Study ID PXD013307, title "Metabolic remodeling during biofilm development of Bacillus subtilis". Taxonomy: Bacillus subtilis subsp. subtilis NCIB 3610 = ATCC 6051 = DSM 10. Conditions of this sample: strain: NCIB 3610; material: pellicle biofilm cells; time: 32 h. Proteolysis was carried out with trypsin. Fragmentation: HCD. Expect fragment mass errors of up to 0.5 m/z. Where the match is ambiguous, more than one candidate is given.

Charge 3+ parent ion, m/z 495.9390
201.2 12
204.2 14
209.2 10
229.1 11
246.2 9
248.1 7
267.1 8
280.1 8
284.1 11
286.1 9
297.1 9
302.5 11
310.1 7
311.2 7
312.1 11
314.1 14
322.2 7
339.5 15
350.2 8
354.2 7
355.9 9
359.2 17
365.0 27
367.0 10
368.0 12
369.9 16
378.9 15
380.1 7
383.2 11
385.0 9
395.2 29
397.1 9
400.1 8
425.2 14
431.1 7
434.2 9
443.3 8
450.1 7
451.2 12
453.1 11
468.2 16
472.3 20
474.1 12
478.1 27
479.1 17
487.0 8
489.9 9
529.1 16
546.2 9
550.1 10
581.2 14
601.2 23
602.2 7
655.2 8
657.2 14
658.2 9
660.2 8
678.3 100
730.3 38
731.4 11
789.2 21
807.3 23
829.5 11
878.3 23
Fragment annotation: y2 +AR at 246.2; y3 +L at 359.2; y4 +L at 472.3; y5 +E at 601.2; y6 +E at 730.3; y7 +V at 829.5; b2 +ER at 286.1; b3 +N at 400.1; b4 +E at 529.1; b5 +K at 657.2; b6^2 +V at 378.9; b7^2 +E at 443.3; y5 iso1 at 602.2; y6 iso1 at 731.4
Leading candidate: ERNEKVEELLAR
Estimated probability: 0.99
Modifications: none
Elemental formula: C62H108N20O22
Monoisotopic mass: 1484.7947 Da
Precursor error: +0.3 ppm
Share of listed intensity explained: 23%
Bond coverage: 9 of 11
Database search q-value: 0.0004
Protein match: Oligopeptide transport ATP-binding protein AppF (appF, P42065)
Protein positions: 135-146
Protein's organism: Bacillus subtilis
Measured neutral mass: 1484.795 Da
Order not shown by the fragments: E1-R2, A11-R12